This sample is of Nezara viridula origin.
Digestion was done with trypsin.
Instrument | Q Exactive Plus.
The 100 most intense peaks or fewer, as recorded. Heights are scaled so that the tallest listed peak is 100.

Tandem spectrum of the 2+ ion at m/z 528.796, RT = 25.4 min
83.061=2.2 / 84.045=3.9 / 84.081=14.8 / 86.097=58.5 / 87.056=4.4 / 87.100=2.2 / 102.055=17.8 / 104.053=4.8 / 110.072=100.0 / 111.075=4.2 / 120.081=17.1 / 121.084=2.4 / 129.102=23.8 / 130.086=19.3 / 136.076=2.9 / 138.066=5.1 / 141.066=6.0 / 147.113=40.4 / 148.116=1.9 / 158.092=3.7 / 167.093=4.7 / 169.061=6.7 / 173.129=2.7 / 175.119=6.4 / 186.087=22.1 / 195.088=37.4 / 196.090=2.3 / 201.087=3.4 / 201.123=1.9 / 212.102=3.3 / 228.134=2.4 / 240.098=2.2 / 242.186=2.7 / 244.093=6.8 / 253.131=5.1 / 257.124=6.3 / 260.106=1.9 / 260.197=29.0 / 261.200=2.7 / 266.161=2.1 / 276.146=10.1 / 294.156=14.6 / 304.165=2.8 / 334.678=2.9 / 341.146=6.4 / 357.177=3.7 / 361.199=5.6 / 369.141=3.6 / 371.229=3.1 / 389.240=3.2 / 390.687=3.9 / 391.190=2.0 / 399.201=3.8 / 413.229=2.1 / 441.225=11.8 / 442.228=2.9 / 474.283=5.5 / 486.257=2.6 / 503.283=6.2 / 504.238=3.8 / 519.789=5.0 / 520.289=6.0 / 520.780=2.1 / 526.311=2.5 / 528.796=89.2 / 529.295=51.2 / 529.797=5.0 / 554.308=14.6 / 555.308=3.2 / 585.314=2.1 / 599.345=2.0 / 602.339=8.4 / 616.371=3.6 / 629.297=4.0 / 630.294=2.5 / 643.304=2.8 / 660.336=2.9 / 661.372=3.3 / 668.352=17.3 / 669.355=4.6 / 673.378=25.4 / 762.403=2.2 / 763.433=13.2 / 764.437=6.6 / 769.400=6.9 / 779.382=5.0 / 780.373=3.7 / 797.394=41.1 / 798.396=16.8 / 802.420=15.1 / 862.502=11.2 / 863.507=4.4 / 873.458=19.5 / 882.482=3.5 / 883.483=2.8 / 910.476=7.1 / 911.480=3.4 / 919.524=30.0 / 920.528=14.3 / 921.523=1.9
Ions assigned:
84.05 E-H2O immonium
84.08 K-NH3 immonium
86.10 L/I immonium
87.06 N immonium
87.10 L/I immonium isotope
102.06 E immonium
110.07 H immonium
111.08 H immonium isotope
120.08 F immonium
121.08 F immonium isotope
129.10 y1-H2O+
130.09 y1-NH3+
147.11 y1+
148.12 y1+ isotope
167.09 a2+
195.09 b2+
196.09 b2+ isotope
228.13 int(LN)
242.19 y2-H2O+
244.09 int(NE)
260.20 y2+
261.20 y2+ isotope
266.16 a3+
276.15 b3-H2O+
294.16 b3+
304.17 int(GVF)
334.68 b6++
357.18 int(LNE)
371.23 y3-H2O+
389.24 y3+
390.69 b7-NH3++
391.19 b7-NH3++ isotope
399.20 b7++
413.23 a4+
441.23 b4+
442.23 b4+ isotope
486.26 y4-NH3+
503.28 y4+
519.79 precursor-H2O++
520.29 precursor-H2O++ isotope
526.31 a5+
528.80 precursor++
529.30 precursor++ isotope
529.80 precursor++ 2nd isotope
554.31 b5+
555.31 b5+ isotope
599.35 y5-NH3+
616.37 y5+
668.35 b6+
669.36 b6+ isotope
763.43 y6+
764.44 y6+ isotope
769.40 a7+
779.38 b7-H2O+
780.37 b7-NH3+
797.39 b7+
798.40 b7+ isotope
862.50 y7+
863.51 y7+ isotope
882.48 a8+
883.48 a8+ isotope
910.48 b8+
911.48 b8+ isotope
919.52 y8+
920.53 y8+ isotope
921.52 y8+ 2nd isotope
Candidate peptides:
* HGVFLNEIK 99%
Modifications: none
Bonds covered: 8 of 8
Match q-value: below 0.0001
From protein: Tudor domain-containing protein (NEZAVI_LOCUS7669, A0A9P0H9R6)
Species: Nezara viridula
Observed mass: 1055.577 Da
Order not fixed by the main ion series: none
Likely also present: ANAEAQLWR (2+), giving y1+ 175.12, b2+ 186.09, b3+ 257.12, y2+ 361.20, y3+ 474.28, y4+ 602.34, y5+ 673.38, y6+ 802.42, y7+ 873.46